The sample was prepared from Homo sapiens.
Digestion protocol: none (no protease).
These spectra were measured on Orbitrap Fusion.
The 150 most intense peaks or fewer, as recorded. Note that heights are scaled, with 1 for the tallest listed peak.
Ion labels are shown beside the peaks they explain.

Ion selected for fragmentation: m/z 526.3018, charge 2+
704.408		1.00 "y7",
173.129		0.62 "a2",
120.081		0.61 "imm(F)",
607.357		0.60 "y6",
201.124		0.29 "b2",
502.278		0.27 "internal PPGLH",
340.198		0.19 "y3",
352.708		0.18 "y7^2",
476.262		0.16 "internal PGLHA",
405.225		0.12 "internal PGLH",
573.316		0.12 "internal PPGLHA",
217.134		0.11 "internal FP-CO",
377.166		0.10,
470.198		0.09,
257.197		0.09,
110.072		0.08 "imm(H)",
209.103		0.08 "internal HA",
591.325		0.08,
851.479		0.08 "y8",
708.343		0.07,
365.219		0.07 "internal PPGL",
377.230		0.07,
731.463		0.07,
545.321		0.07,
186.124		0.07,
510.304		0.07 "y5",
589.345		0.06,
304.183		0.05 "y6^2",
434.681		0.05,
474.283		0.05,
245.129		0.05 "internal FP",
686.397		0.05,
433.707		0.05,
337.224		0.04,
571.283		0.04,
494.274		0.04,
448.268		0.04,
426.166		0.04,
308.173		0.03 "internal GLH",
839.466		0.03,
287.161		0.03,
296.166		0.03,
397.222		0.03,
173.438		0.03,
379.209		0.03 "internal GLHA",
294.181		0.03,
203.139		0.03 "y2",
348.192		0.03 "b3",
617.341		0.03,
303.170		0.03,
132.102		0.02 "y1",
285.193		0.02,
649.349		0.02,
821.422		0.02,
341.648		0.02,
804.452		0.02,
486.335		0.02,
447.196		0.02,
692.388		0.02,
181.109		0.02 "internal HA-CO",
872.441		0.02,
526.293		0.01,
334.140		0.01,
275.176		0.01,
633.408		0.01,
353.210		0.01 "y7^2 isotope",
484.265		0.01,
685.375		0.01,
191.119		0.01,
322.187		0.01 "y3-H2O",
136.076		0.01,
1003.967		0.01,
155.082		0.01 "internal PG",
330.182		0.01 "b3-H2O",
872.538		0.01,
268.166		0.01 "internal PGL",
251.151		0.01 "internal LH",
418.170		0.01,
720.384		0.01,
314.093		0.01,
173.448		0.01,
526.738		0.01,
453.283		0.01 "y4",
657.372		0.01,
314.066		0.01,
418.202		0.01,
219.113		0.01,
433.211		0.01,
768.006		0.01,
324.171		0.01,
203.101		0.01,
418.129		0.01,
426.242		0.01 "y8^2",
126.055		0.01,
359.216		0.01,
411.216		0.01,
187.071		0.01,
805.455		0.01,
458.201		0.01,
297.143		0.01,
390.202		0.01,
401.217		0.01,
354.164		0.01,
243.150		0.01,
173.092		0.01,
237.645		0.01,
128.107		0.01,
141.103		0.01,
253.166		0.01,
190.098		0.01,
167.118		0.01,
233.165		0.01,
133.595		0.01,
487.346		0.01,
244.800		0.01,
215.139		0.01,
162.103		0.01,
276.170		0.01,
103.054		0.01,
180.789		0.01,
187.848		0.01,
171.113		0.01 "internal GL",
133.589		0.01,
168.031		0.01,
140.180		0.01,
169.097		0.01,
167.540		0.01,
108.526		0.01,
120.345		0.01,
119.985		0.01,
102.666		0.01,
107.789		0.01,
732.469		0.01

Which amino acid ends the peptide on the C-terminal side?
L/I, that is, leucine or isoleucine.

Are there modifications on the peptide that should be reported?
No, none to report.

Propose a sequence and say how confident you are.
{"SLFPPGLHAI": "99%"}

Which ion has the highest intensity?
The peak at m/z 704.408 is y7: the last 7 residues (PPGLHAI), charge 1+.

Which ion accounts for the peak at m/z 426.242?
The peak at m/z 426.242 is y8^2: the last 8 residues (FPPGLHAI), charge 2+.